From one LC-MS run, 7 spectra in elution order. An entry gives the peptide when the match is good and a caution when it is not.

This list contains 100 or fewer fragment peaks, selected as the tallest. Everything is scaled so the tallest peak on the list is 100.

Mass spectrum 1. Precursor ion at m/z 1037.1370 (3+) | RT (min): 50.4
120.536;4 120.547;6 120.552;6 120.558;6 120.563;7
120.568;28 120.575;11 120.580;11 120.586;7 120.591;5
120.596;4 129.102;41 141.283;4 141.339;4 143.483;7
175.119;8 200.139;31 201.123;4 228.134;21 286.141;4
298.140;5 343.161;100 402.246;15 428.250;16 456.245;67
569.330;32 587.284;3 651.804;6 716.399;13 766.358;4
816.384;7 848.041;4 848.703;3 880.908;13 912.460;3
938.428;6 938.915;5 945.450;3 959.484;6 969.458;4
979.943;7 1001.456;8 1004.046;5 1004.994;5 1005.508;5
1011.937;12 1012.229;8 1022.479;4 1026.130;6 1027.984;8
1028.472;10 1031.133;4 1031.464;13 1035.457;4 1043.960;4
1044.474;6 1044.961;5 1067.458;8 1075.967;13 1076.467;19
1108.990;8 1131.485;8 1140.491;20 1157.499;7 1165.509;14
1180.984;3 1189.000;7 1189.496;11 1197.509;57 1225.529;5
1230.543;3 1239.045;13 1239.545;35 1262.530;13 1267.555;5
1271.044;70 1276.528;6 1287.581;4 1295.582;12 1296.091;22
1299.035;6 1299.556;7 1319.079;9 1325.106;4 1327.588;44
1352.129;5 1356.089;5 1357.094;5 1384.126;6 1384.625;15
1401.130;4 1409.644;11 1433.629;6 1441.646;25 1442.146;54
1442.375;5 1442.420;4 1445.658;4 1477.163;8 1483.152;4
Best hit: (cam)-VADILFNEQM(ox)DETEVEERNEQDVQR
Estimated probability: 90%
Runners-up: none found
Molecular formula: C127H201N37O52S
Mass error: -1.6 ppm
Explained intensity: 74%
Bond coverage: 16 of 24
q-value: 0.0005
Source protein: Condensin complex subunit dpy-26 (dpy-26, G5EGE9)
Fragment ions: 175.119 y1+ | 402.246 y3+ | 587.284 y9++ | 651.804 y10++ | 816.384 y13++ | 880.908 y14++ | 938.428 y15++ | 1011.937 y16++ | 1075.967 y17++ | 1140.491 y18++ | 1197.509 y19++ | 1271.044 y20++ | 1327.588 y21++ | 1384.126 y22++ | 1441.646 y23++ | 1477.163 y24++ | 228.134 b2+ | 343.161 b3+ | 456.245 b4+ | 569.330 b5+ | 716.399 b6+ | 959.484 b8+ | 979.943 y16-CH4SO++ | 1067.458 y17-NH3++ | 1131.485 y18-H2O++ | 1165.509 y19-CH4SO++ | 1189.000 y19-NH3++ | 1239.045 y20-CH4SO++ | 1262.530 y20-NH3++ | 1295.582 y21-CH4SO++ | 1319.079 y21-NH3++ | 1352.129 y22-CH4SO++ | 1409.644 y23-CH4SO++ | 129.102 a1+ | 200.139 a2+ | 428.250 a4+ | 1031.133 precursor-H2O+++ | 1031.464 precursor-NH3+++ | 1076.467 y17++ M+1 | 1189.496 y19-NH3++ M+1 | 1239.545 y20-CH4SO++ M+1 | 1296.091 y21-CH4SO++ M+1 | 1384.625 y22++ M+1 | 1442.146 y23++ M+1

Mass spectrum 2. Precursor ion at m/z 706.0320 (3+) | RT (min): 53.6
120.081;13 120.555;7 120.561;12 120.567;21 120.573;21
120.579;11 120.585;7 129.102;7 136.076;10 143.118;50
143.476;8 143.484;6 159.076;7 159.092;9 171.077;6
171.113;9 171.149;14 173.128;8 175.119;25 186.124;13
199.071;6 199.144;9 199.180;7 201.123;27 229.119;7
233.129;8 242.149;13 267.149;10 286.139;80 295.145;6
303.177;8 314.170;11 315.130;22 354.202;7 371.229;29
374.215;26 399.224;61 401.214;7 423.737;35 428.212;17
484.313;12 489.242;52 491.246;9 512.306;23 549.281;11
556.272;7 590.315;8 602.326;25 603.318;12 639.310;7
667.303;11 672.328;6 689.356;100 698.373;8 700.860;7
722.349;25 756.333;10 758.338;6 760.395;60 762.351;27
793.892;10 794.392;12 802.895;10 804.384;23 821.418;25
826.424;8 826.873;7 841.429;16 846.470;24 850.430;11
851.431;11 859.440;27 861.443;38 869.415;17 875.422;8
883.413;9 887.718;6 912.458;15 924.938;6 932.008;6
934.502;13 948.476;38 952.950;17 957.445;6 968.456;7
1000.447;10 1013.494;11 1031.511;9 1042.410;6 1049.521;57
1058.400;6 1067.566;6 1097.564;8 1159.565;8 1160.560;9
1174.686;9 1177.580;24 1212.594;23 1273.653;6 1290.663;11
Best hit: GIDIIN(deam)AQLQTSTASIDAQR
Estimated probability: 95%
Runners-up: none found
Molecular formula: C88H150N26O34
Mass error: -3.1 ppm
Explained intensity: 58%
Bond coverage: 17 of 19
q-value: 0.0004
Source protein: Chromosome condensation protein dpy-27 (dpy-27, P48996)
Fragment ions: 175.119 y1+ | 303.177 y2+ | 374.215 y3+ | 489.242 y4+ | 602.326 y5+ | 689.356 y6+ | 760.395 y7+ | 861.443 y8+ | 948.476 y9+ | 1049.521 y10+ | 1177.580 y11+ | 1290.663 y12+ | 802.895 y15++ | 859.440 y16++ | 171.113 b2+ | 286.139 b3+ | 399.224 b4+ | 512.306 b5+ | 698.373 b7+ | 826.424 b8+ | 1067.566 b10+ | 672.328 y6-NH3+ | 1031.511 y10-H2O+ | 1159.565 y11-H2O+ | 1160.560 y11-NH3+ | 700.860 y13-H2O++ | 793.892 y15-H2O++ | 850.430 y16-H2O++ | 143.118 a2+ | 371.229 a4+ | 484.313 a5+ | 159.076 AS internal | 173.128 SI-CO internal | 201.123 SI internal | 229.119 ID internal | 242.149 QL internal | 315.130 N(deam)AQ internal | 428.212 IN(deam)AQ internal | 794.392 y15-H2O++ M+1

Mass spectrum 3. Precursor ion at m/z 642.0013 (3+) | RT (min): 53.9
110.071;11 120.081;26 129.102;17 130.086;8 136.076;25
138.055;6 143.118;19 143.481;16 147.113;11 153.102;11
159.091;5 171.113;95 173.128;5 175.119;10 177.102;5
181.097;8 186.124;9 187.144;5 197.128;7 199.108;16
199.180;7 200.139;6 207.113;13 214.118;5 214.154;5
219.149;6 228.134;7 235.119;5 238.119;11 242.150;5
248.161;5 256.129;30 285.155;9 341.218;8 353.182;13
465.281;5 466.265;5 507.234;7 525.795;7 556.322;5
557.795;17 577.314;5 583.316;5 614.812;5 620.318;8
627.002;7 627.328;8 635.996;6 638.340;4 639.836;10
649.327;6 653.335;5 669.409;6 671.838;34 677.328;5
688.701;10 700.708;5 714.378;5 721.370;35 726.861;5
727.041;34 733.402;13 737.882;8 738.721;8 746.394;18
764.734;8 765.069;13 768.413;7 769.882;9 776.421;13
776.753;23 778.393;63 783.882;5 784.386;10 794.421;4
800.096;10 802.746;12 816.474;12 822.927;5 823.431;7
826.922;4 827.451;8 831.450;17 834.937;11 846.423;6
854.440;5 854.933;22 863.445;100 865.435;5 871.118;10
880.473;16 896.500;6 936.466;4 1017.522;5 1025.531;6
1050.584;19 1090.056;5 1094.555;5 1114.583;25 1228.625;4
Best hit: (ac)-GVGLNVNNPHFLIM(ox)QGR
Estimated probability: 75%
Runners-up: none found
Fragment ions: 175.119 y1+ | 507.234 y4+ | 620.318 y5+ | 733.402 y6+ | 880.473 y7+ | 1017.522 y8+ | 1114.583 y9+ | 557.795 y9++ | 1228.625 y10+ | 614.812 y10++ | 671.838 y11++ | 721.370 y12++ | 778.393 y13++ | 834.937 y14++ | 863.445 y15++ | 199.108 b2+ | 256.129 b3+ | 556.322 y5-CH4SO+ | 816.474 y7-CH4SO+ | 1050.584 y9-CH4SO+ | 525.795 y9-CH4SO++ | 639.836 y11-CH4SO++ | 746.394 y13-CH4SO++ | 769.882 y13-NH3++ | 831.450 y15-CH4SO++ | 854.933 y15-NH3++ | 181.097 b2-H2O+ | 238.119 b3-H2O+ | 171.113 a2+ | 228.134 a3+ | 635.996 precursor-H2O+++ | 186.124 NV-CO internal | 214.118 NV internal | 235.119 PH internal | 285.155 GLN internal | 110.071 H immonium | 120.081 F immonium

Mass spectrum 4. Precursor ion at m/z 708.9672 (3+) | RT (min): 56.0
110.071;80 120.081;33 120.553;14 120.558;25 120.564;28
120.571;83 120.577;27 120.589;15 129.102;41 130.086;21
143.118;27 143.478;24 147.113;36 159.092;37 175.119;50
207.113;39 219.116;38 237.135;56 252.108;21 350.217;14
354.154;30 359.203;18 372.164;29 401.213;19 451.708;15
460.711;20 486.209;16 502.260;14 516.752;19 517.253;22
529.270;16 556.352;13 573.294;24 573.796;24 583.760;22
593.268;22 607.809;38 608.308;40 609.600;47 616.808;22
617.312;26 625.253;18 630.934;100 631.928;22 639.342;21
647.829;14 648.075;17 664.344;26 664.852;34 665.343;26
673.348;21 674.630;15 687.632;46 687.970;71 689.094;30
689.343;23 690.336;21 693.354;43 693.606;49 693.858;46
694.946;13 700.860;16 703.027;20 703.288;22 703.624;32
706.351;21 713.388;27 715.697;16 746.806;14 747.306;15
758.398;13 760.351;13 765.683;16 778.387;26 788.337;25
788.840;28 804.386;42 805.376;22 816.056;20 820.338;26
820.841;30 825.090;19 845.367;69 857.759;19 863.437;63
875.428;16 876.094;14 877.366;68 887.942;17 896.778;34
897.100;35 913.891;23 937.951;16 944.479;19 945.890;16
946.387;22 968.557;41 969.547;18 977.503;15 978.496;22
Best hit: SFHNFFDM(ox)WANSTTPER and a sodium ion in place of a proton (+21.982 Da), position not fixed by the fragments
Estimated probability: 85%
Runners-up: SFHNFFDMW(ox)ANSTTPER with a sodium ion in place of a proton (+21.982 Da); the site is not settled (prob. 5%)
Localization is not certain.
Source protein: Condensin complex subunit capg-1 (capg-1, G5EFJ4)
Fragment ions, taking the likeliest candidate: 175.119 y1+ | 401.213 y3+ | 502.260 y4+ | 690.336 y6+ | 804.386 y7+ | 875.428 y8+ | 746.806 y12++ | 820.338 y13++ | 877.366 y14++ | 945.890 y15++ | 630.934 y15+++ | 372.164 b3+ | 486.209 b4+ | 788.337 y13-CH4SO++ | 845.367 y14-CH4SO++ | 913.891 y15-CH4SO++ | 354.154 b3-H2O+ | 207.113 a2+ | 687.632 precursor-CH4SO+++ | 703.288 precursor-NH3+++ | 110.071 H immonium | 120.081 F immonium | 159.092 W immonium | 687.970 precursor-CH4SO+++ M+1 | 703.624 precursor-NH3+++ M+1 | 747.306 y12++ M+1 | 788.840 y13-CH4SO++ M+1 | 820.841 y13++ M+1 | 946.387 y15++ M+1

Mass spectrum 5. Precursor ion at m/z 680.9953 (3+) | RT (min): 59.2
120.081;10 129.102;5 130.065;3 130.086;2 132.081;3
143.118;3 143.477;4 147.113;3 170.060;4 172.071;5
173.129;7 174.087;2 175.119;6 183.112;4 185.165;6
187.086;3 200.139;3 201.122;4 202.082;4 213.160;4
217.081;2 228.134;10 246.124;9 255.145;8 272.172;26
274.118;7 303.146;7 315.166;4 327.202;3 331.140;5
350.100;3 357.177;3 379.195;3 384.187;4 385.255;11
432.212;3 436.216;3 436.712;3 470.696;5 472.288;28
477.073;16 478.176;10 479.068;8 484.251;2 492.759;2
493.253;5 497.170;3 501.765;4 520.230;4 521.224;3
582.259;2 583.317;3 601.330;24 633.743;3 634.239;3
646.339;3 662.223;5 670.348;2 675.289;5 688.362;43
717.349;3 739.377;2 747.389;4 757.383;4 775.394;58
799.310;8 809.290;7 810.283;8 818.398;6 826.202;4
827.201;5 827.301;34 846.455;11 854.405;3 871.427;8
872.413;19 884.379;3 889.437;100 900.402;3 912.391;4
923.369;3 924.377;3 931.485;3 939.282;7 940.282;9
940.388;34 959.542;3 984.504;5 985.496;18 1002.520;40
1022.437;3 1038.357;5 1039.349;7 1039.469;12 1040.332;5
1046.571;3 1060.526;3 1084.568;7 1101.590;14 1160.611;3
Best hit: (cam)-SWM(ox)SDFIVLNSSESLPR
Estimated probability: 40%
Runners-up: SWM(ox)SD(cam)FIVLNSSESLPR (prob. 5%)
Localization is not certain.
Fragment ions, taking the likeliest candidate: 175.119 y1+ | 272.172 y2+ | 385.255 y3+ | 472.288 y4+ | 601.330 y5+ | 688.362 y6+ | 775.394 y7+ | 889.437 y8+ | 1002.520 y9+ | 501.765 y9++ | 1101.590 y10+ | 331.140 b2+ | 478.176 b3+ | 827.301 b6+ | 940.388 b7+ | 255.145 y2-NH3+ | 228.134 y4-NH3++ | 583.317 y5-H2O+ | 670.348 y6-H2O+ | 757.383 y7-H2O+ | 379.195 y7-H2O++ | 871.427 y8-H2O+ | 872.413 y8-NH3+ | 436.216 y8-H2O++ | 436.712 y8-NH3++ | 984.504 y9-H2O+ | 985.496 y9-NH3+ | 492.759 y9-H2O++ | 493.253 y9-NH3++ | 1084.568 y10-NH3+ | 662.223 b5-H2O+ | 809.290 b6-H2O+ | 303.146 a2+ | 799.310 a6+ | 912.391 a7+ | 173.129 SL-CO internal | 174.087 NS-CO internal | 183.112 SL-H2O internal | 185.165 IV-CO internal | 201.122 SL internal | 202.082 NS internal | 213.160 IV internal | 217.081 SE internal | 315.166 LNS internal | 327.202 VLN internal | 350.100 M(ox)SD internal | 497.170 M(ox)SDF internal | 120.081 F immonium

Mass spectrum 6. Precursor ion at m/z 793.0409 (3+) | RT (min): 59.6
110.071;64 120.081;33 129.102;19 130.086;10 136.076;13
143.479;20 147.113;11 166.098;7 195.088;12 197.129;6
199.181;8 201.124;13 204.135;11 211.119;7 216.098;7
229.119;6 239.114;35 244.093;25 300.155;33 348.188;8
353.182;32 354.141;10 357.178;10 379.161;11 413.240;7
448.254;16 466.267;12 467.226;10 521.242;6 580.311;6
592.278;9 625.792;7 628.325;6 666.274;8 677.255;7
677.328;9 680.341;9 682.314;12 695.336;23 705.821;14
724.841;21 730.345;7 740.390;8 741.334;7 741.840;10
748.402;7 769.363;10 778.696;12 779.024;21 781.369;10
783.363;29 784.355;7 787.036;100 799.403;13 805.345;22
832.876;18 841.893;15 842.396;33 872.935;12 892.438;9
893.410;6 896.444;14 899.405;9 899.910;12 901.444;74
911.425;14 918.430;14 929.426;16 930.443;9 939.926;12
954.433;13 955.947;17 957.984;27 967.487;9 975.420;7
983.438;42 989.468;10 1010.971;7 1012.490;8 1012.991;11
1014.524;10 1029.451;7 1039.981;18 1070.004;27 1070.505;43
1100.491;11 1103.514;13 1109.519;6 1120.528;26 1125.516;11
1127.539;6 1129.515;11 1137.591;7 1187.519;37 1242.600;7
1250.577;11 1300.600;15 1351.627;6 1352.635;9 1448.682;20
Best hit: no peptide assigned

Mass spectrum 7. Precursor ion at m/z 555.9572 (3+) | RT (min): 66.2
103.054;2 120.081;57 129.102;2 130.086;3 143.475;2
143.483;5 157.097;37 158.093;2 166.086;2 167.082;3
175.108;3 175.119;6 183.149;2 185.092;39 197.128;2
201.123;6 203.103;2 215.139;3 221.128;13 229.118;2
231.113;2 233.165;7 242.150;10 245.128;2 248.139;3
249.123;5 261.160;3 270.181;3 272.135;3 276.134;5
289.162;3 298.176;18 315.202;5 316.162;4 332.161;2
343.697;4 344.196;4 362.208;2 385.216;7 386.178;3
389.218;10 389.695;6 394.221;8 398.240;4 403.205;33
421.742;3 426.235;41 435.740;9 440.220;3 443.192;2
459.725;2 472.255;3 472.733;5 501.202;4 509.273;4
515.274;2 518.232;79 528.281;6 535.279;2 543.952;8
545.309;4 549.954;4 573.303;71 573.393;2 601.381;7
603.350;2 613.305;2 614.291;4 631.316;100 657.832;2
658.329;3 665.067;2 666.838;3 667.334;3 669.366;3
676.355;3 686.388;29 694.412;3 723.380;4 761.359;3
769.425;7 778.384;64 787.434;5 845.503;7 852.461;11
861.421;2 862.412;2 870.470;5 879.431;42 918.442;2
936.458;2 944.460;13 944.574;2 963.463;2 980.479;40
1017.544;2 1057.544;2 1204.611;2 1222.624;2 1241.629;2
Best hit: (+26)-SAIQFLTTFLDNNR
Estimated probability: 90%
Runners-up: none found
Mass error: -1.5 ppm
Explained intensity: 83%
Bond coverage: 12 of 13
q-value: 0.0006
Source protein: Condensin complex subunit 1 (dpy-28, Q9U2M1)
Fragment ions: 175.119 y1+ | 289.162 y2+ | 403.205 y3+ | 518.232 y4+ | 631.316 y5+ | 316.162 y5++ | 778.384 y6+ | 389.695 y6++ | 879.431 y7+ | 440.220 y7++ | 980.479 y8+ | 185.092 b2+ | 298.176 b3+ | 426.235 b4+ | 573.303 b5+ | 686.388 b6+ | 787.434 b7+ | 158.093 y1-NH3+ | 272.135 y2-NH3+ | 386.178 y3-NH3+ | 501.202 y4-NH3+ | 613.305 y5-H2O+ | 614.291 y5-NH3+ | 761.359 y6-NH3+ | 861.421 y7-H2O+ | 862.412 y7-NH3+ | 1222.624 y10-H2O+ | 167.082 b2-H2O+ | 669.366 b6-NH3+ | 769.425 b7-H2O+ | 870.470 b8-H2O+ | 1017.544 b9-H2O+ | 157.097 a2+ | 270.181 a3+ | 398.240 a4+ | 545.309 a5+ | 549.954 precursor-H2O+++ | 175.108 TT-CO internal | 197.128 LT-H2O internal | 201.123 LD-CO internal | 203.103 TT internal | 215.139 LT internal | 221.128 TF-CO internal | 229.118 LD internal | 231.113 TF-H2O internal | 233.165 FL-CO internal | 242.150 IQ internal | 248.139 QF-CO internal | 249.123 TF internal | 261.160 FL internal | 276.134 QF internal | 344.196 FLT-H2O internal | 362.208 FLT internal | 389.218 IQF internal | 120.081 F immonium

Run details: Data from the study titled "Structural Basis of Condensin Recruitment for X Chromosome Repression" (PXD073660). Sample: Caenorhabditis elegans. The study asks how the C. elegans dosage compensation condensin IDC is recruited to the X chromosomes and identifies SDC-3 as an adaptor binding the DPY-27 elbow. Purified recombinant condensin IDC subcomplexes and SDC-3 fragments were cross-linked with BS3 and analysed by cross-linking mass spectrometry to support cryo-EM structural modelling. Experimental condition: treatment: BS3 cross-linking; dose: 0.5 mM BS3; extract: in-gel trypsin digest of cross-linked bands. The protease here was trypsin. Spectra from Orbitrap Ascend.